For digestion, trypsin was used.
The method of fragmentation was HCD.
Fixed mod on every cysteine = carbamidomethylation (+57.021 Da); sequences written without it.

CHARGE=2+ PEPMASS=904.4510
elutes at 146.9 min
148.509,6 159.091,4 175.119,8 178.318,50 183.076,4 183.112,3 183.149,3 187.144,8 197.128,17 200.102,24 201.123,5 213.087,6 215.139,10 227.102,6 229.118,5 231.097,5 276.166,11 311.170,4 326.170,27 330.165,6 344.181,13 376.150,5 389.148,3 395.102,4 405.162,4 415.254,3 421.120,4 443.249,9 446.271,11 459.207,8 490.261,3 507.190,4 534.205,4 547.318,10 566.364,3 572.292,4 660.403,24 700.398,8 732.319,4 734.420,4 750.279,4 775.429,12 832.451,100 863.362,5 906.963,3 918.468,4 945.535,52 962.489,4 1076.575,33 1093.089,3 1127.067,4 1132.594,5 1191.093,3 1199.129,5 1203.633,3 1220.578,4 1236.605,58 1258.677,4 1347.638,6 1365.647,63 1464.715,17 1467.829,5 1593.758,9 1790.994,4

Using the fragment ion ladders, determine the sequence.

Given a precursor m/z of 904.4510 and a charge of 2+, the neutral mass equals 1806.887 Da.

Reading the y ions from the C-terminus, with water plus a proton (19.018) as the start:
y1 175.119: +156.101 = R
y2 276.166: +101.047 = T
y4 446.271: +170.105 = a gap, perhaps A + V, or G + L/I
y5 547.318: +101.047 = T
y6 660.403: +113.085 = L/I
y7 775.429: +115.026 = D
y8 832.451: +57.022 = G
y9 945.535: +113.084 = L/I
y10 1076.575: +131.040 = M
y11 1236.605: +160.030 = C(+57.02)
y12 1365.647: +129.042 = E
y13 1464.715: +99.068 = V
y14 1593.758: +129.043 = E
Taking the last y ion from MH+ leaves 214.14 = a gap, perhaps L/I + T

b series, read from the N-terminus, beginning at a proton (1.007):
b2 215.139: +214.132 = a gap, perhaps L/I + T
b3 344.181: +129.042 = E
b4 443.249: +99.068 = V
b5 572.292: +129.043 = E
b6 732.319: +160.027 = C(+57.02)
b7 863.362: +131.043 = M

These steps get as far as <214.132>EVECMLGDLT<170.105>TR, leaving the gaps open. Leu and Ile weigh the same, so both are written L.

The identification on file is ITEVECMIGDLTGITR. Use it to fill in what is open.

214.132: IT, 214.132 by calculation
170.105: GI, 170.106 by calculation
Whole peptide: calculated 1806.886 Da, measured 1806.887.

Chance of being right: 99%
Fragment annotation:
- y_1, 175.12
- a_2, 187.14
- b_2-H2O, 197.13
- internal EV-CO, 201.12
- internal TE-H2O, 213.09
- b_2, 215.14
- internal EV, 229.12
- internal TE, 231.10
- y_2, 276.17
- b_3-H2O, 326.17
- internal TEV, 330.17
- b_3, 344.18
- internal VEC, 389.15
- internal CMI, 405.16
- a_4, 415.25
- internal ECM, 421.12
- b_4, 443.25
- y_4, 446.27
- internal TEVE, 459.21
- internal ECMI, 534.21
- y_5, 547.32
- b_5, 572.29
- y_6, 660.40
- b_6, 732.32
- y_7, 775.43
- y_8, 832.45
- b_7, 863.36
- y_9, 945.54
- y_10, 1076.58
- y_11, 1236.61
- y_12-H2O, 1347.64
- y_12, 1365.65
- y_13, 1464.72
- y_14, 1593.76